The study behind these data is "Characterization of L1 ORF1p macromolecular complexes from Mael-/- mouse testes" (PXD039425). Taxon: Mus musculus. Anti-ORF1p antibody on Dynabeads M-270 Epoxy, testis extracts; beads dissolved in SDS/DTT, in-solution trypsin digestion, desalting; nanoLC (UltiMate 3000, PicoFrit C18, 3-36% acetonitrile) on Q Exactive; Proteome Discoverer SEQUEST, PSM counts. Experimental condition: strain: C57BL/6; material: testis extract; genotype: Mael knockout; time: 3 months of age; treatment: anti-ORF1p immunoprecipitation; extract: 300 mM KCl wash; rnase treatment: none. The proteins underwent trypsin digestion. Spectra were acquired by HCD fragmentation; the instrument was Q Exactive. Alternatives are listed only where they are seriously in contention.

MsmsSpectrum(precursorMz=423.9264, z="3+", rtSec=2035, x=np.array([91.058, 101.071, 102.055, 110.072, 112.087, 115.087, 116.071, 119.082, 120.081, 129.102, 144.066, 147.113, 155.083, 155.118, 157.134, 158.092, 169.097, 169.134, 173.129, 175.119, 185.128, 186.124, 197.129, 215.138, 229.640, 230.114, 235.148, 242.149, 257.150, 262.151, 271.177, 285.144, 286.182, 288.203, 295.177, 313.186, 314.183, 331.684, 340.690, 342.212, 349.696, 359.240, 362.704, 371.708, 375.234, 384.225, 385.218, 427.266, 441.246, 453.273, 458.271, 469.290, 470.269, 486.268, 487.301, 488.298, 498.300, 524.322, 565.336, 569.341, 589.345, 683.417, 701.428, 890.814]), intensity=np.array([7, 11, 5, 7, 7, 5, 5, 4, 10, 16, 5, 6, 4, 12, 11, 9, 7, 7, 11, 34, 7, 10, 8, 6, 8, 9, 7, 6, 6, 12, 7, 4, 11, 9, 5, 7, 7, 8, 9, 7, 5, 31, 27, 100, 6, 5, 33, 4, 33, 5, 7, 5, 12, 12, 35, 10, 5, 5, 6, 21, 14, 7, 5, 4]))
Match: [Carbamidomethyl]-KQLAALTQAIR
Conf.: leaning
Other possibilities: K[Carbamidomethyl]QLAALTQAIR [doubtful]
Same sequence; the site is what is uncertain.
Neutral mass: 1268.757 Da
Peak annotations under the best match:
487.301: y4
175.119: y1
359.240: y3
569.341: b5
470.269: y4-NH3
101.071: immonium Q
186.124: b1
288.203: y2
158.092: y1-NH3
342.212: y3-NH3
314.183: b2
271.177: y2-NH3
112.087: immonium R-NH3
313.186: int QLA
683.417: y6-H2O
498.300: b4
384.225: int QLAA
469.290: y4-H2O
701.428: y6
427.266: b3